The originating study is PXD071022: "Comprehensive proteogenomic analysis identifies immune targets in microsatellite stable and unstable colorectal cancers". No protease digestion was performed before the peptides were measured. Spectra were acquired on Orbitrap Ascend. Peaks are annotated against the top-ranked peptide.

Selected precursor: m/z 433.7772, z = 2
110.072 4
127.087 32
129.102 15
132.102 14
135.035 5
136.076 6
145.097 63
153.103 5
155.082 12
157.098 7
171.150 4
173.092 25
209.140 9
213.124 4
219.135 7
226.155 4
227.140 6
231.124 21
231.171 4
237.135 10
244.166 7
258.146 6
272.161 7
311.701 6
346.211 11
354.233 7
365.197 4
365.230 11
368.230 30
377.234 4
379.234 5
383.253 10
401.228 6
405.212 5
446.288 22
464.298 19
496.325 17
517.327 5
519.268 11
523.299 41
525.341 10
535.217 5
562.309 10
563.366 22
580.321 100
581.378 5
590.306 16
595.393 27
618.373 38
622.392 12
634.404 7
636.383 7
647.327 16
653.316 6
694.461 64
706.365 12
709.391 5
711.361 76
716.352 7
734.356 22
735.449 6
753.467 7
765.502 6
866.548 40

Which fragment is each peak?
110.072 H immonium | 132.102 y1 | 145.097 a2 | 155.082 b2-H2O | 173.092 b2 | 231.171 y2 | 244.166 a3 | 272.161 b3 | 365.230 int. VKH | 368.230 y3 | 383.253 y7(2+) | 464.298 int. VVKH | 496.325 y4 | 595.393 y5 | 618.373 b6-H2O | 636.383 b6 | 694.461 y6 | 735.449 b7 | 765.502 y7 | 866.548 parent

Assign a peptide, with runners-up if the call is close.
TAVVKHVL - confident, 99%
Probably co-isolated: GPMGPRGPP (2+, m/z 433.22): 213.124 y2 | 523.299 y5 | 580.321 y6 | 653.316 b7 | 711.361 y7